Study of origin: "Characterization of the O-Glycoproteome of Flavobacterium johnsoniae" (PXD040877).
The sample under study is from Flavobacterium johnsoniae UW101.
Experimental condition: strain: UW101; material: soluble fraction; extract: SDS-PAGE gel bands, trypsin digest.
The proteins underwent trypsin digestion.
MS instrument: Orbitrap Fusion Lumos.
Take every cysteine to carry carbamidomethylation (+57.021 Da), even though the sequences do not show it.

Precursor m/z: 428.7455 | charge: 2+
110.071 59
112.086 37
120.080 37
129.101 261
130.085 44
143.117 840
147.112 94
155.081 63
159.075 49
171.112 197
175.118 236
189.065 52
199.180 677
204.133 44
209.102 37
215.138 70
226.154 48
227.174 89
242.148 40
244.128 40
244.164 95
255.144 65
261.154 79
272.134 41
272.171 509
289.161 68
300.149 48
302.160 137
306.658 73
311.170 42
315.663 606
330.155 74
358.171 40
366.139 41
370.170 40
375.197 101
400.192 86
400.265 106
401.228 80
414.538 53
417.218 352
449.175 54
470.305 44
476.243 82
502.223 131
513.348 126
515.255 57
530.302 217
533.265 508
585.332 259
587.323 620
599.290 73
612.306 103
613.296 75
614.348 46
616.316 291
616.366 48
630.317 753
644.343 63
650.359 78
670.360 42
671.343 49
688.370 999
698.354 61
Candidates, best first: {"LIPGTNGGK": 0.99}
Modifications: none | Calculated mass: 855.4814 Da | Mass error: -5.8 ppm | Explained intensity: 36% | Bond coverage: 7 of 8 | Organism: Flavobacterium johnsoniae | Neutral mass: 855.476 Da | Residues the ladder does not order: none
Fragment matches:
110.071 59 n/a
112.086 37 n/a
120.080 37 n/a
129.101 261 y1-H2O
130.085 44 y1-NH3
143.117 840 n/a
147.112 94 y1
155.081 63 n/a
159.075 49 n/a
171.112 197 n/a
175.118 236 n/a
189.065 52 n/a
199.180 677 a2
204.133 44 y2
209.102 37 n/a
215.138 70 n/a
226.154 48 n/a
227.174 89 b2
242.148 40 n/a
244.128 40 y3-NH3
244.164 95 n/a
255.144 65 n/a
261.154 79 y3
272.134 41 n/a
272.171 509 n/a
289.161 68 n/a
300.149 48 n/a
302.160 137 n/a
306.658 73 y7-H2O^2+
311.170 42 n/a
315.663 606 y7^2+
330.155 74 n/a
358.171 40 y4-NH3
366.139 41 n/a
370.170 40 int(PGTN)
375.197 101 y4
400.192 86 n/a
400.265 106 n/a
401.228 80 n/a
414.538 53 n/a
417.218 352 n/a
449.175 54 n/a
470.305 44 n/a
476.243 82 y5
502.223 131 n/a
513.348 126 n/a
515.255 57 y6-H2O
530.302 217 n/a
533.265 508 y6
585.332 259 n/a
587.323 620 n/a
599.290 73 n/a
612.306 103 y7-H2O
613.296 75 y7-NH3
614.348 46 n/a
616.316 291 n/a
616.366 48 n/a
630.317 753 y7
644.343 63 n/a
650.359 78 n/a
670.360 42 n/a
671.343 49 n/a
688.370 999 n/a
698.354 61 n/a
Likely also present: GITGIQNR, charge 2, m/z 429.74; its peaks: 171.112 = b2, 175.118 = y1, 289.161 = y2, 417.218 = y3, 530.302 = y4, 587.323 = y5, 688.370 = y6